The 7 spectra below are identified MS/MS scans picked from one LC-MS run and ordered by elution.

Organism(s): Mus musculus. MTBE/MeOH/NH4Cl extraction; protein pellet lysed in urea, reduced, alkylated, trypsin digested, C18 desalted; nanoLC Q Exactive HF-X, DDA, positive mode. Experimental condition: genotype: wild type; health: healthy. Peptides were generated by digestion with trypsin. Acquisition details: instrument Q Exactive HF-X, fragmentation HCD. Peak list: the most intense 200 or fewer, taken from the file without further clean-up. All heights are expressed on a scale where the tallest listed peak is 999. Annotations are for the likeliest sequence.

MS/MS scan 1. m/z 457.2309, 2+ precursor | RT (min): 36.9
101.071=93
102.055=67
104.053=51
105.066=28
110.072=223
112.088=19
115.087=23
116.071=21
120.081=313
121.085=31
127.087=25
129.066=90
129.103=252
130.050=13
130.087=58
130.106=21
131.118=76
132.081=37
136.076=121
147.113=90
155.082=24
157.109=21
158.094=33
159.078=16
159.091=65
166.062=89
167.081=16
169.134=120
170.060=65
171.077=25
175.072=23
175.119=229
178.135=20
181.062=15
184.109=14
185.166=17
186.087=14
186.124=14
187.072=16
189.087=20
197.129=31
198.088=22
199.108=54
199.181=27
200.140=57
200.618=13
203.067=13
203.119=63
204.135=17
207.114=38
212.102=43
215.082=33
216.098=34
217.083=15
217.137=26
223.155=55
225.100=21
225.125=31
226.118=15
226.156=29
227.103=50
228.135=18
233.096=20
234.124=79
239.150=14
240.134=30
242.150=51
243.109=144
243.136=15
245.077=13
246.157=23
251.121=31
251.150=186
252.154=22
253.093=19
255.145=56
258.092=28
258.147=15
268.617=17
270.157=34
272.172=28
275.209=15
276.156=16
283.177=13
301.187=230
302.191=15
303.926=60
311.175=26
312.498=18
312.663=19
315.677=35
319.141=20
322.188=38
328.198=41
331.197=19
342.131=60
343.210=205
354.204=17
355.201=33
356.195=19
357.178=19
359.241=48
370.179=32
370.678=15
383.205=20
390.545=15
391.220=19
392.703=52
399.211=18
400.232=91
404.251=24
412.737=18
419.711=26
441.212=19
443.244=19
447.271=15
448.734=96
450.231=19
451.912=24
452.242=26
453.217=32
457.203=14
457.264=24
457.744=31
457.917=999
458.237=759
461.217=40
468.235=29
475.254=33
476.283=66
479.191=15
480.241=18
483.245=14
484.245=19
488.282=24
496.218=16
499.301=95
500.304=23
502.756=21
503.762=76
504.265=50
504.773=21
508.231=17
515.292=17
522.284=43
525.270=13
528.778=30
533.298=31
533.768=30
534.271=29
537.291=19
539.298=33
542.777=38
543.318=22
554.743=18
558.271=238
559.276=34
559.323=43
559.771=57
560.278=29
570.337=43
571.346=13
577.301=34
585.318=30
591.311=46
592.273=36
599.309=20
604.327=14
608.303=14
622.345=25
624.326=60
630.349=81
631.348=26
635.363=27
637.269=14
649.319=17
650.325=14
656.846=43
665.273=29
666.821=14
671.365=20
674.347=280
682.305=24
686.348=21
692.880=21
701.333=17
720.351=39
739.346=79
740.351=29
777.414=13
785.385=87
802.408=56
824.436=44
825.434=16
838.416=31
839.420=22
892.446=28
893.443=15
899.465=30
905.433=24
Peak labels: a2+ 101.07; b2+ 129.07; y1-H2O+ 129.10; y1-NH3+ 130.09; y1-H2O+ isotope 130.11; y1+ 147.11; y2-H2O+ 186.12; y2+ 204.14; b3-H2O+ 225.10; b3+ 243.11; y3-H2O+ 283.18; y3+ 301.19; y3+ isotope 302.19; a4+ 328.20; b4+ 356.20; y4+ 461.22; y5+ 558.27; y5+ isotope 559.28
Best candidate: GANLPC[Carbamidomethyl]PGK
Reliability: near certain
Not ruled out: n/a
Likely also present: LHPEDFPEKEK, 3+, precursor 456.90. Ions: b2+ 251.15; y2+ 276.16; y3+ 404.25; b5+ 592.27; y5+ 630.35; b6+ 739.35; y6+ 777.41; y7+ 892.45

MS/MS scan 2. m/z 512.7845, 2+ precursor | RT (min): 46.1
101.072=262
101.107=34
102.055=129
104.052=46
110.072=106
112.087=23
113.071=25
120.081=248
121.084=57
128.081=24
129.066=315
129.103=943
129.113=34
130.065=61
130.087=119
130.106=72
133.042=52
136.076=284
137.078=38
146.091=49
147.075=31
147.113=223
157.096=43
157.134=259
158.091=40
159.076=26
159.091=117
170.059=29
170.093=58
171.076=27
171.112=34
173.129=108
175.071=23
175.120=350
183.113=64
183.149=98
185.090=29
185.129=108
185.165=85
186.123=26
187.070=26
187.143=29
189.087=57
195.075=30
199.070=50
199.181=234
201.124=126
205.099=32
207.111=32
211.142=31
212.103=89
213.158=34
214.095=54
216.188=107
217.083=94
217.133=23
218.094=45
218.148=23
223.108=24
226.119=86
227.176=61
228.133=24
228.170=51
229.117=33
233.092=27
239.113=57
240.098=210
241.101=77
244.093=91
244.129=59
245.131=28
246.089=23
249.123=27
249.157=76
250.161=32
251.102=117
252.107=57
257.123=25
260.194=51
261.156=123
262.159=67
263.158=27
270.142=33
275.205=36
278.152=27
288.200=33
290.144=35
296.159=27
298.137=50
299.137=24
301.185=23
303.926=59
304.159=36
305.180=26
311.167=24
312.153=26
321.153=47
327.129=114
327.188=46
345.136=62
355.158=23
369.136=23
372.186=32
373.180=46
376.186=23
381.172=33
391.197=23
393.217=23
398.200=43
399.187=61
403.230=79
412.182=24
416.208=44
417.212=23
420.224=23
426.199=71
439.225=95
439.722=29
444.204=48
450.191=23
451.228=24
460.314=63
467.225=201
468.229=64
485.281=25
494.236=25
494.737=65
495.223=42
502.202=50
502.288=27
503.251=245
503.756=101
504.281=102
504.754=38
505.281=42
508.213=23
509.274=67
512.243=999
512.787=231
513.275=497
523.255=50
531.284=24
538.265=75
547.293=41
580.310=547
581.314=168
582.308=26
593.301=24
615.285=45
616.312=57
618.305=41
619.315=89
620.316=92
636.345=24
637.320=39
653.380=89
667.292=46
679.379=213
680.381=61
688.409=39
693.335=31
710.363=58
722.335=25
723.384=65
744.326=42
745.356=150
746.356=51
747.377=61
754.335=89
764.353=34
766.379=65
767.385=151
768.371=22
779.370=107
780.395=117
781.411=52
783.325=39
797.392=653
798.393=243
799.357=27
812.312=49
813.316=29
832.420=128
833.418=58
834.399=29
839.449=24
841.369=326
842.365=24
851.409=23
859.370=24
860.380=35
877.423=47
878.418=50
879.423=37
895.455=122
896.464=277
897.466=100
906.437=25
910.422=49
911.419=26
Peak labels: Imm-Q 101.07; a1+ 101.11; Imm-M 104.05; Imm-R-NH3 112.09; Imm-R 129.11; Imm-Y 136.08; Imm-Y isotope 137.08; y1-NH3+ 158.09; y1+ 175.12; b2-NH3+ 211.14; b2+ 228.17; y2+ 288.20; y4+ 547.29; y5-NH3+ 693.34; y5+ 710.36; y6+ 797.39; y6+ isotope 798.39; y7+ 896.46; y7+ isotope 897.47
Best candidate: KVSYMQLR
Reliability: near certain
Not ruled out: n/a
Likely also present: GADTVIYER, 2+, precursor 512.26. Ions: b2+ 129.07; b3+ 244.09; y2+ 304.16; b4+ 345.14; b5+ 444.20; y3+ 467.23; y4+ 580.31; y5+ 679.38

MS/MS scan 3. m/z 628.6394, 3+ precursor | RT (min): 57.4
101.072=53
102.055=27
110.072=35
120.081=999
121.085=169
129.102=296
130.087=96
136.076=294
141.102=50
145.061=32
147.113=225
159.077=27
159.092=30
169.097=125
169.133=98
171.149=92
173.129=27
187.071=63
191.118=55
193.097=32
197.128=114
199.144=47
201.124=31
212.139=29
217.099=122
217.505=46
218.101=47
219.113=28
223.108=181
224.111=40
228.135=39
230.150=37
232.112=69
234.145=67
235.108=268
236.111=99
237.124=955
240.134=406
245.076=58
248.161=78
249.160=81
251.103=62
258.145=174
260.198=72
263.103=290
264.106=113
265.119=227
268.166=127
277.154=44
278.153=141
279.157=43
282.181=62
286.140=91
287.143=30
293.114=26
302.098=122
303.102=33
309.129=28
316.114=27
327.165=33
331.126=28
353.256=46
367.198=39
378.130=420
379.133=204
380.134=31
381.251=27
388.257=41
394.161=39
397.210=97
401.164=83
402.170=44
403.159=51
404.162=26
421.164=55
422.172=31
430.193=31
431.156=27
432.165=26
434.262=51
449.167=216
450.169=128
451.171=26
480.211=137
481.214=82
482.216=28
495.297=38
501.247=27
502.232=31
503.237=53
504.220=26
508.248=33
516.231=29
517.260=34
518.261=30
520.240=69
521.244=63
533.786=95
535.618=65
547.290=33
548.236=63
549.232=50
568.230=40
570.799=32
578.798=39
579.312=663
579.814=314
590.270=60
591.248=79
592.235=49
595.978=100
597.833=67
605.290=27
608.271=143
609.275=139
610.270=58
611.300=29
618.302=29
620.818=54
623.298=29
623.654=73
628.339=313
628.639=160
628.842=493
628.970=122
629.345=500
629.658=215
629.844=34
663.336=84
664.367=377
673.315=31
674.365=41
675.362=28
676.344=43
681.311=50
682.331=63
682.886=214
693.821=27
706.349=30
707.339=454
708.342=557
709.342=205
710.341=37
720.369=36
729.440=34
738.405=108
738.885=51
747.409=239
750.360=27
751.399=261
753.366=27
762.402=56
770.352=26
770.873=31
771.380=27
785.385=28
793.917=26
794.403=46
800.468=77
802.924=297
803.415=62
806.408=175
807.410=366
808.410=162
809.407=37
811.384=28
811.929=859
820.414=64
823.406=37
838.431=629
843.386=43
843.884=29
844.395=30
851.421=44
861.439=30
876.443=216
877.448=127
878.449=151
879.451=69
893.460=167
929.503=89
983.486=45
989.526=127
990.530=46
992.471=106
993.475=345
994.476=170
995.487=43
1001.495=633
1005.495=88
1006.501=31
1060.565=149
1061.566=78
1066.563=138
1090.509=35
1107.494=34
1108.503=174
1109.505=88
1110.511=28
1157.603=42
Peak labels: Imm-E 102.06; Imm-H 110.07; y1-H2O+ 129.10; y1-NH3+ 130.09; y1+ 147.11; y3++ 173.13; a2+ 232.11; y10-H2O++ 508.25; y10++ 517.26; b5+ 568.23; b12++ 611.30; p+++ 628.64; p+++ isotope 628.97; b6+ 681.31; y7+ 720.37; b15++ 770.35; b7+ 794.40; y8+ 807.41; y8+ isotope 808.41; y8+ 2nd isotope 809.41; b8+ 851.42; y11+ 1090.51
Best candidate: C[Carbamidomethyl]VGNHILGPESGASC[Carbamidomethyl]VVK
Reliability: very likely
Not ruled out: n/a
Likely also present: FDDAVVQSDMK, 2+, precursor 627.79. Ions: b2+ 263.10; y2+ 278.15; b3+ 378.13; b4+ 449.17; y4+ 480.21; b5+ 548.24; y5+ 608.27; y6+ 707.34; y7+ 806.41; y8+ 877.45; y9+ 992.47; y10+ 1107.49

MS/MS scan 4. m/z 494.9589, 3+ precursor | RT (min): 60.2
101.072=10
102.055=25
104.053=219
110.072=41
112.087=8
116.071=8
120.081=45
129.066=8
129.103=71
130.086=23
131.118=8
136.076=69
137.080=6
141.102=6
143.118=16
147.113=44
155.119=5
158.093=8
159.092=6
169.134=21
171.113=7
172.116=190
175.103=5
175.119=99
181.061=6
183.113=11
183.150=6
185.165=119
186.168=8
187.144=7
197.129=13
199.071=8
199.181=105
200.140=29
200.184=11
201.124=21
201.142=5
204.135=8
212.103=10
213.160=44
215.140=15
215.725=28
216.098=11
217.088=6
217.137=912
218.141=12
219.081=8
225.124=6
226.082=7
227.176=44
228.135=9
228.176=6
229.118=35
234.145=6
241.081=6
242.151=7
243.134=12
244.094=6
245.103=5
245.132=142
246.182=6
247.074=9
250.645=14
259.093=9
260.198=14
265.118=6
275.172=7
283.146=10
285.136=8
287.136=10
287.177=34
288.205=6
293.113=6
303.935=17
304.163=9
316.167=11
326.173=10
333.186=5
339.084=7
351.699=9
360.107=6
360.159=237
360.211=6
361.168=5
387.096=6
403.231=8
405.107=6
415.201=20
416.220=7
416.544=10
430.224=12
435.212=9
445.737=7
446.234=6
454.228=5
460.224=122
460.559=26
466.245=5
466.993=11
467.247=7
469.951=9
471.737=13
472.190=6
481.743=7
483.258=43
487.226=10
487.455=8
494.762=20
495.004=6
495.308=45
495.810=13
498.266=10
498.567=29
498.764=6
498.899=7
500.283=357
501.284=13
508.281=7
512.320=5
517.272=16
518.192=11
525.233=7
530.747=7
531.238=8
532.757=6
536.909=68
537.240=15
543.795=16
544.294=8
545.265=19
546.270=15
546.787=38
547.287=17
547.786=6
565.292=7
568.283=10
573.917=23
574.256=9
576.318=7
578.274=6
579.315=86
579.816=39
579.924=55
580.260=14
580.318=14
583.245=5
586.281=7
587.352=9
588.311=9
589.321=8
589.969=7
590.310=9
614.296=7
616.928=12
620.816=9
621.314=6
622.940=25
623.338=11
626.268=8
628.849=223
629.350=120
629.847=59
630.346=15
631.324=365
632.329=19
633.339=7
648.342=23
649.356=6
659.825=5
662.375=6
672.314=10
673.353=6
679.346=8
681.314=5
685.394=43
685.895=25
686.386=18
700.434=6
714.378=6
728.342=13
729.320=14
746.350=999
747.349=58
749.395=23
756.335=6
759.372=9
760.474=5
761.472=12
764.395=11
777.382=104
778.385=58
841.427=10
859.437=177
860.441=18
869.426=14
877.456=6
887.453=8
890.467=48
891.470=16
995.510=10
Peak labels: Imm-M 104.05; Imm-R-NH3 112.09; y1-NH3+ 158.09; y1+ 175.12; a2+ 199.18; a2+ isotope 200.18; b2+ 227.18; y8++ 430.22; y9++ 508.28; y10++ 543.80; y10++ isotope 544.29; y11++ 579.32; y11++ isotope 579.82; y11++ 2nd isotope 580.32; y5+ 590.31; y12++ 628.85; y12++ isotope 629.35; y12++ 2nd isotope 629.85; y12++ 3rd isotope 630.35; y13++ 685.39; y13++ isotope 685.90; y8-H2O+ 841.43; y8+ 859.44; y8+ isotope 860.44
Best candidate: LLVAARPTAVNMAR
Reliability: very likely
Not ruled out: n/a
Likely also present: MIDMPVER, 2+, precursor 495.74. Ions: b2+ 245.13; y2+ 304.16; b3+ 360.16; y3+ 403.23; y4+ 500.28; y5+ 631.32; y6+ 746.35

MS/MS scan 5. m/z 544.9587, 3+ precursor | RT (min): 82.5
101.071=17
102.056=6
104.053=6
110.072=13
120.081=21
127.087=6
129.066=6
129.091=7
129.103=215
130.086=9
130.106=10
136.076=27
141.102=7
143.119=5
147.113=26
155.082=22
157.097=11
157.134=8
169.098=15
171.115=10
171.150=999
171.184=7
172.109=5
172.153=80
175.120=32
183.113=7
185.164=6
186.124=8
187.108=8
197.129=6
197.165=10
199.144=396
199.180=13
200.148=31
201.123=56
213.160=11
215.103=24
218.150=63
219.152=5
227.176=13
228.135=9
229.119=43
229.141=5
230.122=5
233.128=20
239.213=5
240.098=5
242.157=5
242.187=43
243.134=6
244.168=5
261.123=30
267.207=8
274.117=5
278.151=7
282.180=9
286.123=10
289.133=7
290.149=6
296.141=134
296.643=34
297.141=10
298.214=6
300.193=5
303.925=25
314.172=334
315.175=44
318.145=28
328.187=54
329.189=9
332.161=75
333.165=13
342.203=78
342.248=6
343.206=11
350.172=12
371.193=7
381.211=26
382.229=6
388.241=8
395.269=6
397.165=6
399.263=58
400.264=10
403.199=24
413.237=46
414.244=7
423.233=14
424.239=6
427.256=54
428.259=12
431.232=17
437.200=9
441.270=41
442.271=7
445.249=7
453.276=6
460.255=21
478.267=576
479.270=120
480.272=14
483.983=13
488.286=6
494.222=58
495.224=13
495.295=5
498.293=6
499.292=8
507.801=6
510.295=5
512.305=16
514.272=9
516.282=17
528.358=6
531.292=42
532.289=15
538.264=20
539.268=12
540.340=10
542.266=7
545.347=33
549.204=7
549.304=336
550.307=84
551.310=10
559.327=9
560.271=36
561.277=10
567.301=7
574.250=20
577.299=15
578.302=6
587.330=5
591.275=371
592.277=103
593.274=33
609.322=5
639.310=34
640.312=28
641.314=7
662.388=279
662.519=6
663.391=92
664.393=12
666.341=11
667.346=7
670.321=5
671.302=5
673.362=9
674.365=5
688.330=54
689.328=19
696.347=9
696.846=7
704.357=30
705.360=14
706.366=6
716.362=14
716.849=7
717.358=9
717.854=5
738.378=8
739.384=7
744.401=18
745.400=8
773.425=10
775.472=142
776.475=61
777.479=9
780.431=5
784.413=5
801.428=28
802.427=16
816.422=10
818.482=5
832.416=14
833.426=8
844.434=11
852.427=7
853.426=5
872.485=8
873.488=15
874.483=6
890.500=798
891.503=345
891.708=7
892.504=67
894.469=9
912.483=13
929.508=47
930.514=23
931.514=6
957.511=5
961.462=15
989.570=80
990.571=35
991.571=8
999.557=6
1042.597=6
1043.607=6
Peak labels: Imm-Q 101.07; Imm-E 102.06; Imm-M 104.05; Imm-Y 136.08; y1+ 175.12; b2+ 242.19; y2-NH3+ 289.13; y5++ 296.14; y5++ isotope 296.64; y5++ 2nd isotope 297.14; y3+ 437.20; y4+ 494.22; y4+ isotope 495.22; b5+ 559.33; y5-NH3+ 574.25; y5+ 591.28; y5+ isotope 592.28; y11-NH3++ 639.31; y12++ 696.35; y12++ isotope 696.85; y6+ 704.36; y6+ isotope 705.36; y6+ 2nd isotope 706.37; y7+ 832.42; y7+ isotope 833.43; b8-NH3+ 912.48; b8+ 929.51; b8+ isotope 930.51; b8+ 2nd isotope 931.51; y8+ 961.46; b9+ 1042.60; b9+ isotope 1043.61
Best candidate: LKPGYLEQLPGMMR
Reliability: very likely
Not ruled out: n/a
Likely also present: VVDLLAPYAK, 2+, precursor 544.82. Ions: y1+ 147.11; b2+ 199.14; y2+ 218.15; b3+ 314.17; y3+ 381.21; b4+ 427.26; y4+ 478.27; b5+ 540.34; y5+ 549.30; y6+ 662.39; y7+ 775.47; y8+ 890.50; y9+ 989.57

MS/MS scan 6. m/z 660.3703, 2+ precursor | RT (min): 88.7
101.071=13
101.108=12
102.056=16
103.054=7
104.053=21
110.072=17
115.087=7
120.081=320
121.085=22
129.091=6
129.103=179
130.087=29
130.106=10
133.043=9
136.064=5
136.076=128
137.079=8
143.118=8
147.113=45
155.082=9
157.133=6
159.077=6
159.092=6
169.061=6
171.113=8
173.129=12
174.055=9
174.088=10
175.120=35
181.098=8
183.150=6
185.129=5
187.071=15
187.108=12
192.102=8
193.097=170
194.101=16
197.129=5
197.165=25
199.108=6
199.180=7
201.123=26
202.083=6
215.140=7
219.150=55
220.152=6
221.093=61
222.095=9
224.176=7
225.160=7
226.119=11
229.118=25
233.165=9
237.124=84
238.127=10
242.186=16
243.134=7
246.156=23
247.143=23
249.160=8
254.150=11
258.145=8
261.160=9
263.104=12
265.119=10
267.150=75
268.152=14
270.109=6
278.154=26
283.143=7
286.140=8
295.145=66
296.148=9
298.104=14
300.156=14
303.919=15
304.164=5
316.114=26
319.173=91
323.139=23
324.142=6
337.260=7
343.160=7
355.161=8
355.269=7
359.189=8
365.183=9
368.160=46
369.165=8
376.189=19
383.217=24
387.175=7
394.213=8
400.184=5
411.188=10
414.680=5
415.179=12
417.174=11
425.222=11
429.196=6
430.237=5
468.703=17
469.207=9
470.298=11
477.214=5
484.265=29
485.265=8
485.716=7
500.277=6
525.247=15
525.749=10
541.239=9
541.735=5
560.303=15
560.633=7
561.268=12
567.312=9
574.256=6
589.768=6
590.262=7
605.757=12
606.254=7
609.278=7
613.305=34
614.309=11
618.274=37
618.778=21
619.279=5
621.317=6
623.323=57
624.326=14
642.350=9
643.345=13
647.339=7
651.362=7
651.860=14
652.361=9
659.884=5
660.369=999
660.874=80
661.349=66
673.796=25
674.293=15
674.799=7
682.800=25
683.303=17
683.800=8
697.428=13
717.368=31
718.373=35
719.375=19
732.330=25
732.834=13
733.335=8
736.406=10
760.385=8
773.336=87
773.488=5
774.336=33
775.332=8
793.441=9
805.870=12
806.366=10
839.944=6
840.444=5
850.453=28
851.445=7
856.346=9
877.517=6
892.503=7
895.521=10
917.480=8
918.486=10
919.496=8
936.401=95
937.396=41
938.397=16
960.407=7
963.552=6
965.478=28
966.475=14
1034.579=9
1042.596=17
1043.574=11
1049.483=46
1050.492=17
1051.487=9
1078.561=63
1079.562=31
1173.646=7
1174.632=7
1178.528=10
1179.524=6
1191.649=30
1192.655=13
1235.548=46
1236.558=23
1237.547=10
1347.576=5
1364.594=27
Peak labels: a1+ 101.11; Imm-M 104.05; Imm-F 120.08; Imm-F isotope 121.09; y1-H2O+ 129.10; y1-NH3+ 130.09; y1-H2O+ isotope 130.11; y1+ 147.11; b2-H2O+ 224.18; b2-NH3+ 225.16; b2+ 242.19; y2+ 278.15; b3-H2O+ 337.26; internal LDN 343.16; b3+ 355.27; y3+ 425.22; b4+ 470.30; internal PTFM 477.21; b5-NH3+ 567.31; y5+ 623.32; y5+ isotope 624.33; p-H2O++ 651.36; p-NH3++ 651.86; p-NH3++ isotope 652.36; b6+ 697.43; y6+ 736.41; y7+ 850.45; b8-H2O+ 877.52; b8+ 895.52; y8+ 965.48; y8+ isotope 966.48; b9+ 1042.60; y9+ 1078.56; y9+ isotope 1079.56; b10+ 1173.65; y10+ 1191.65; y10+ isotope 1192.66
Best candidate: KLLDNLPTFMK
Reliability: very likely
Not ruled out: n/a

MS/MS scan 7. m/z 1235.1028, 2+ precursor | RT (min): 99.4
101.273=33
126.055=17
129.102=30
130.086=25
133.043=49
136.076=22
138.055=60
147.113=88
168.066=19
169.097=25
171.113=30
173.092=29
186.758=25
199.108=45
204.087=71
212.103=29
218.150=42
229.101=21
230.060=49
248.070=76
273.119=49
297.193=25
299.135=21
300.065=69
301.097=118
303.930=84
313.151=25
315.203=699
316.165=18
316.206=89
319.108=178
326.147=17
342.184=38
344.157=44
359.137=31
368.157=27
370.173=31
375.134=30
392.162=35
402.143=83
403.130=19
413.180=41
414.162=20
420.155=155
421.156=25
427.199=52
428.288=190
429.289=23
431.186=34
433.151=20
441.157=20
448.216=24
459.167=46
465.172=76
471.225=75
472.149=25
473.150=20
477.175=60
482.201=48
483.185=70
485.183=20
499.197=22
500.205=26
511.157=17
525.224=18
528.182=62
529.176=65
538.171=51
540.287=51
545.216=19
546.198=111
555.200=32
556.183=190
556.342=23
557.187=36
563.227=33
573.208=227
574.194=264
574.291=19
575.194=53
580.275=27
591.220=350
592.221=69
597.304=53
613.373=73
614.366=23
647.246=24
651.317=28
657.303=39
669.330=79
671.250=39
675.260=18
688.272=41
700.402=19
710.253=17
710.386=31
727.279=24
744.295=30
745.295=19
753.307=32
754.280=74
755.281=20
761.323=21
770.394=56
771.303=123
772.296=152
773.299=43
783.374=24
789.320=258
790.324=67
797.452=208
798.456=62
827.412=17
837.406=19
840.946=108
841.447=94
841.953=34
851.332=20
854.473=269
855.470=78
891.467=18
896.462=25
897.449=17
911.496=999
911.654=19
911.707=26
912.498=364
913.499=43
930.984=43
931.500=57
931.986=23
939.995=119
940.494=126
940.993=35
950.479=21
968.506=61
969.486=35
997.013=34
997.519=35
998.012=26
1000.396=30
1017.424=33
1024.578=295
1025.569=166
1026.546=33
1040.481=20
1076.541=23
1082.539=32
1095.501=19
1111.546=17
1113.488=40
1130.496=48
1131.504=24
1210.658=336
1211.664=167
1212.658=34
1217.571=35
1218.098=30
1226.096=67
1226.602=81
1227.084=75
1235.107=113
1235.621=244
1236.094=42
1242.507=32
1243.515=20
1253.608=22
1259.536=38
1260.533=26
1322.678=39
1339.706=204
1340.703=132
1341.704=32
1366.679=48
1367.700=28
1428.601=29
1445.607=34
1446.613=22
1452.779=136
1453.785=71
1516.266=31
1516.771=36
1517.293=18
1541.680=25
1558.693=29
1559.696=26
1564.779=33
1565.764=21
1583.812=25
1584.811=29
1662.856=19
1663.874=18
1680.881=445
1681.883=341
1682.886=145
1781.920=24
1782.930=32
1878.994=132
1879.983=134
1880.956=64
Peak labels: y1-H2O+ 129.10; y1-NH3+ 130.09; a1+ 133.04; y1+ 147.11; internal PA 169.10; internal IG 171.11; internal AT 173.09; internal PT 199.11; internal NP 212.10; y2+ 218.15; internal PM 229.10; b2-H2O+ 230.06; b2+ 248.07; internal TGN 273.12; y3-H2O+ 297.19; internal GGPS 299.14; b3-H2O+ 301.10; internal NPT 313.15; y3+ 315.20; y3+ isotope 316.21; b3+ 319.11; internal PML 342.18; internal ATGN 344.16; internal TGNP 370.17; a4+ 392.16; b4-H2O+ 402.14; b4+ 420.16; b4+ isotope 421.16; internal PTPM 427.20; y4+ 428.29; y4+ isotope 429.29; b5-H2O+ 459.17; internal PMLE 471.23; b5+ 477.18; internal PTPML 540.29; y5+ 556.34; a6+ 563.23; b6-H2O+ 573.21; b6-NH3+ 574.19; b6-NH3+ isotope 575.19; b6+ 591.22; b6+ isotope 592.22; y6+ 613.37; internal PMLEW 657.30; internal PTPMLE 669.33; b7-NH3+ 671.25; b7+ 688.27; y7+ 700.40; a8+ 761.32; internal PMLEWI 770.39; b8-H2O+ 771.30; b8-NH3+ 772.30; b8-NH3+ isotope 773.30; b8+ 789.32; b8+ isotope 790.32; y8+ 797.45; y8+ isotope 798.46; y16++ 840.95; y16++ isotope 841.45; y16++ 2nd isotope 841.95; y9+ 854.47; y9+ isotope 855.47; y17++ 891.47; y10+ 911.50; y10+ isotope 912.50; y10+ 2nd isotope 913.50; y18-H2O++ 930.98; y18++ 940.00; y18++ isotope 940.49; y18++ 2nd isotope 940.99; y19++ 997.01; y19++ isotope 997.52; y19++ 2nd isotope 998.01; b10-NH3+ 1000.40; b10+ 1017.42; y11+ 1024.58; b11+ 1130.50; b11+ isotope 1131.50; y12+ 1210.66; y12+ isotope 1211.66; y12+ 2nd isotope 1212.66; p-H2O++ 1226.10; p-H2O++ isotope 1226.60; p++ 1235.11; b12-NH3+ 1242.51; b12-NH3+ isotope 1243.52; b12+ 1259.54; b12+ isotope 1260.53; y13-NH3+ 1322.68; y13+ 1339.71; y13+ isotope 1340.70; y13+ 2nd isotope 1341.70; b13-NH3+ 1428.60; b13+ 1445.61; b13+ isotope 1446.61; y14+ 1452.78; y14+ isotope 1453.79; b14-NH3+ 1541.68; b14+ 1558.69; b14+ isotope 1559.70; y15+ 1583.81; y15+ isotope 1584.81; y16-H2O+ 1662.86; y16-H2O+ isotope 1663.87; y16+ 1680.88; y16+ isotope 1681.88; y16+ 2nd isotope 1682.89; y17+ 1781.92; y17+ isotope 1782.93; y18+ 1878.99; y18+ isotope 1879.98
Best candidate: C[Carbamidomethyl]SATGNPTPMLEWIGGPSGQLPAK
Reliability: near certain
Not ruled out: n/a